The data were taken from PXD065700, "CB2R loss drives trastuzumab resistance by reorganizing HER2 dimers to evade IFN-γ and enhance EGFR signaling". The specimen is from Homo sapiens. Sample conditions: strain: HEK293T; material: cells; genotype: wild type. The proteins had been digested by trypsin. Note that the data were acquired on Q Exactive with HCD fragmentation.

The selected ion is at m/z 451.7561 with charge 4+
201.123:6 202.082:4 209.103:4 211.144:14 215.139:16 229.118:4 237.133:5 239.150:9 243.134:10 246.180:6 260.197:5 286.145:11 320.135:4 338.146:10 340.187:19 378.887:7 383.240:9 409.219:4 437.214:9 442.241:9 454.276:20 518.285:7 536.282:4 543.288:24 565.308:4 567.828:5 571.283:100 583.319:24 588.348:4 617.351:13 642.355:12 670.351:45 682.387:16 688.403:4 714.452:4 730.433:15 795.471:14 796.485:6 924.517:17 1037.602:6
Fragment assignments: y2 at 246.180; y3 at 383.240; y4 at 454.276; y5 at 583.319; y6 at 682.387; y7 at 795.471; y8 at 924.517; y9 at 1037.602; y10²⁺ at 567.828; y10³⁺ at 378.887; b3 at 442.241; b4 at 571.283; b4²⁺ at 286.145; b5 at 670.351; y5-H2O at 565.308; a4 at 543.288; a5 at 642.355; internal EV-CO at 201.123; internal AH at 209.103; internal PL at 211.144; internal LE-CO at 215.139; internal EV at 229.118; internal HV at 237.133; internal LE at 243.134; internal EAH-H2O at 320.135; internal EAH at 338.146; internal PLE at 340.187; internal VEAH at 437.214
ID: (cam)-VREEVPLELVEAHVK - tentative; VRE(cam)EVPLELVEAHVK - doubtful
These differ only in where the modification sits.
Measured neutral mass: 1802.995 Da